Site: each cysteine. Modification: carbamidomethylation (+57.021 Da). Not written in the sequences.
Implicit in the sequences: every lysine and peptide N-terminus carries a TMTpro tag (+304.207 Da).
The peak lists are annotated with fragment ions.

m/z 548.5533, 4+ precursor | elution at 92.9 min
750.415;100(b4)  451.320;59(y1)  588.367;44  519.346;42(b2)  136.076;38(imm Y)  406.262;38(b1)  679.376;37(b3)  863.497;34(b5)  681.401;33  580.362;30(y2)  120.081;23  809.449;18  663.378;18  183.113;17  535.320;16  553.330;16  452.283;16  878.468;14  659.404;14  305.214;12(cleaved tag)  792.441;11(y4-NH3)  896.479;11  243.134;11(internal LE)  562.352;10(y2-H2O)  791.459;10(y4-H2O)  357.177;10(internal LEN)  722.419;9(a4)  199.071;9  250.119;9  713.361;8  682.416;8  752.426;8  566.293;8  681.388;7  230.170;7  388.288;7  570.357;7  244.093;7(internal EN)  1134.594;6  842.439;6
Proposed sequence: TICAILENYQTEK
Estimated probability: 0.99
Next best: none
Elemental formula: C84[13C]14H161N19[15N]4O30S
Theoretical neutral mass: 2190.1852 Da
Backbone bonds with an ion: 7 of 12
Protein's organism: Rattus norvegicus
Observed mass: 2190.184 Da

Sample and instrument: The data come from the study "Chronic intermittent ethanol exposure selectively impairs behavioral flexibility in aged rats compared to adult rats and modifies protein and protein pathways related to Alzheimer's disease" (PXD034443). Sample origin: Rattus norvegicus. The protein sample was treated with trypsin for digestion. Acquisition was done on Q Exactive HF.